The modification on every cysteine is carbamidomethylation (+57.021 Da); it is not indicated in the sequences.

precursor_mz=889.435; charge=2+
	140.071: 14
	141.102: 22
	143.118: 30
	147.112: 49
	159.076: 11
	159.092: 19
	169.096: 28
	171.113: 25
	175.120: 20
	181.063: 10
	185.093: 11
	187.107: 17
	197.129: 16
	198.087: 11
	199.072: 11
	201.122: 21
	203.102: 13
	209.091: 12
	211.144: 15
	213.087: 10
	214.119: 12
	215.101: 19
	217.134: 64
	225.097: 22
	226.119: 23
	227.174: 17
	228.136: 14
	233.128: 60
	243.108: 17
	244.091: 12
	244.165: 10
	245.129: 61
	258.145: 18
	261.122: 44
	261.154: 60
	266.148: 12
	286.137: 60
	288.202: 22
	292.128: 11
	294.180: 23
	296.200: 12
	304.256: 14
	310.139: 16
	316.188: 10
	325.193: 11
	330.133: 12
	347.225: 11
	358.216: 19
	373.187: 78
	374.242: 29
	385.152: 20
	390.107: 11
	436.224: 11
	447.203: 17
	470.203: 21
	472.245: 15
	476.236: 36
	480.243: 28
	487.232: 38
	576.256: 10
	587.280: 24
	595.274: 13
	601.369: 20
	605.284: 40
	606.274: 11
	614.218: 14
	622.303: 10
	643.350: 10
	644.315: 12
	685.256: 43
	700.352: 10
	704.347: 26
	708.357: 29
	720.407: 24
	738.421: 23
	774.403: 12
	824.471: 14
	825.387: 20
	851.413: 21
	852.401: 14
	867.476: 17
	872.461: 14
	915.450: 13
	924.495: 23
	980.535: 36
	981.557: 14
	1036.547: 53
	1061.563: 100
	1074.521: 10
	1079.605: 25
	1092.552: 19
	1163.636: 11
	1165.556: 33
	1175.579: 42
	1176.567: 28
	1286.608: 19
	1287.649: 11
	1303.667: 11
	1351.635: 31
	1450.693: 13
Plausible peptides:
#1 ETPFQNPLFVEAEEK [confident]
Modifications: none; Elemental formula: C81H120N18O27; Share of listed intensity explained: 19%; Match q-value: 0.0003; Source protein: Arrestin domain-containing protein 5 (ARRDC5, A6NEK1); Residues: 163-177; Order not fixed by the main ion series: E1-T2, P7-L8, A12-E14
Fragment matches: y1+ 147.112; a2+ 203.102; b2-H2O+ 213.087; y2-H2O+ 258.145; b3-H2O+ 310.139; y4+ 476.236; y5+ 605.284; y6+ 704.347; y13++ 774.403; y7+ 851.413; y9+ 1061.563; b9+ 1074.521; y10+ 1175.579; y11-NH3+ 1286.608; y11+ 1303.667; y12+ 1450.693

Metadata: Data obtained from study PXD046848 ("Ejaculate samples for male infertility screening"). The sample comes from Homo sapiens. Proteins were digested with trypsin. These spectra were measured on Q Exactive HF.